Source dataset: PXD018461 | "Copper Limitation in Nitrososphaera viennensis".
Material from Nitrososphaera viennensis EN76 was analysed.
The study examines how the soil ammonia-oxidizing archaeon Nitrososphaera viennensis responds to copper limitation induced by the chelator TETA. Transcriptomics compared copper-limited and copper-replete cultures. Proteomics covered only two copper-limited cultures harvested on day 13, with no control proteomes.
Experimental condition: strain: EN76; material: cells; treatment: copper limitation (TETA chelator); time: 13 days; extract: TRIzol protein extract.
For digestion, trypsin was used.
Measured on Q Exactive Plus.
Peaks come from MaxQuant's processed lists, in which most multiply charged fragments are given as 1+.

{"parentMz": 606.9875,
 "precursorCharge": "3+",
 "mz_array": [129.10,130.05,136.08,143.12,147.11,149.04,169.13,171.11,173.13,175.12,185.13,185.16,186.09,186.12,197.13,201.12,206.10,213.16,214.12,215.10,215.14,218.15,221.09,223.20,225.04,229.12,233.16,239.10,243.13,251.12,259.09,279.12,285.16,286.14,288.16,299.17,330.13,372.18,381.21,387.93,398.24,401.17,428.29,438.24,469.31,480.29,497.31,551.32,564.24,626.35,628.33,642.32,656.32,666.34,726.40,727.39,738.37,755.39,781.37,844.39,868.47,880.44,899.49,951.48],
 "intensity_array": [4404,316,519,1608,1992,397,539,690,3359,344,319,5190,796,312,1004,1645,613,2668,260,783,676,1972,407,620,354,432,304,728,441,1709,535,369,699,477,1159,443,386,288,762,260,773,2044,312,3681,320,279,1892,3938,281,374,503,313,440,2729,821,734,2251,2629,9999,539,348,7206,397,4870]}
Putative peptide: VLANVEELAVDDLGYAK 0.99
Modifications: none | Formula: C81H131N19O28 | Calculated mass: 1817.9411 Da | Error: -0.2 ppm | Share of listed intensity explained: 81% | Bonds covered: 14 of 16 | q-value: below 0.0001 | Protein match: Archaeal thermosome subunit (ths2, A0A060HGQ0) | Residues: 339-355 | Protein's organism: Nitrososphaera viennensis | Measured neutral mass: 1817.941 Da | Order not fixed by the main ion series: V1-L2, A3-N4
Fragment matches:
* 129.10 = y1-H2O
* 136.08 = imm Y
* 143.12 = internal-AV-CO
* 147.11 = y1
* 171.11 = internal-AV
* 185.13 = internal-LA
* 185.16 = a2
* 186.09 = internal-AN
* 186.12 = internal-NV-CO
* 201.12 = y2-NH3
* 213.16 = b2
* 214.12 = internal-NV
* 215.10 = internal-VD
* 215.14 = internal-EL-CO
* 218.15 = y2
* 229.12 = internal-VE
* 243.13 = internal-EL
* 259.09 = internal-EE
* 285.16 = internal-ANV
* 286.14 = internal-AVD
* 299.17 = internal-LAN
* 330.13 = internal-VDD
* 372.18 = internal-EEL
* 381.21 = y3
* 398.24 = b4
* 401.17 = internal-AVDD
* 438.24 = y4
* 469.31 = a5
* 480.29 = b5-NH3
* 497.31 = b5
* 551.32 = y5
* 626.35 = b6
* 666.34 = y6
* 738.37 = b7-NH3
* 755.39 = b7
* 781.37 = y7
* 868.47 = b8
* 880.44 = y8
* 951.48 = y9